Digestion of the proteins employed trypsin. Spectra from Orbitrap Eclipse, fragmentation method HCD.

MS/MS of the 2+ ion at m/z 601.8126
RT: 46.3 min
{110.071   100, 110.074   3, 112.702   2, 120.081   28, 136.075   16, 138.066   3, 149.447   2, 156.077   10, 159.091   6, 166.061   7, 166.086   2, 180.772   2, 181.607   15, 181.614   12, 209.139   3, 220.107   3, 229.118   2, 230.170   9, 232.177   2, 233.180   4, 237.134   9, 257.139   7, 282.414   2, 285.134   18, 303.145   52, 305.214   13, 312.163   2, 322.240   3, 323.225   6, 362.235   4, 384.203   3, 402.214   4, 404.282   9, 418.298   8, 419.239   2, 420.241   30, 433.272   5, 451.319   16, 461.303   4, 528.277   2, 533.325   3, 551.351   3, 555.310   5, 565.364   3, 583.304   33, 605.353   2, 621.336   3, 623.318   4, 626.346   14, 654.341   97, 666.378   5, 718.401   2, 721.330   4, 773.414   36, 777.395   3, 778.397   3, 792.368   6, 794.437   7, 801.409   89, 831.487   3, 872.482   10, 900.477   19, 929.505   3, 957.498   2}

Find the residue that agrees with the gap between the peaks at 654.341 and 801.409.
The step is 147.068; phenylalanine (F) has residue mass 147.068 and matches it.

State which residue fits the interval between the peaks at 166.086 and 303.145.
The distance between the peaks is 137.059, which fits the residue mass of histidine (H), 137.059.

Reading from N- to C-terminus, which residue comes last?
Phenylalanine [F].

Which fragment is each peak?
166.09 -> y1, 303.15 -> y2, 402.21 -> y3, 420.24 -> b1, 583.30 -> b2, 654.34 -> b3, 801.41 -> b4, 900.48 -> b5, 285.13 -> y2-H2O, 384.20 -> y3-H2O, 555.31 -> a2, 626.35 -> a3, 773.41 -> a4, 872.48 -> a5, 209.14 -> VH-CO internal, 237.13 -> VH internal, 110.07 -> immonium H, 120.08 -> immonium F, 136.08 -> immonium Y, 305.21 -> tag ion

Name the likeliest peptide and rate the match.
1. [TMTpro]-DYAFVHF	98%

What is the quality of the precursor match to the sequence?
Against the calculated m/z of 601.8119, the error is +1.2 ppm.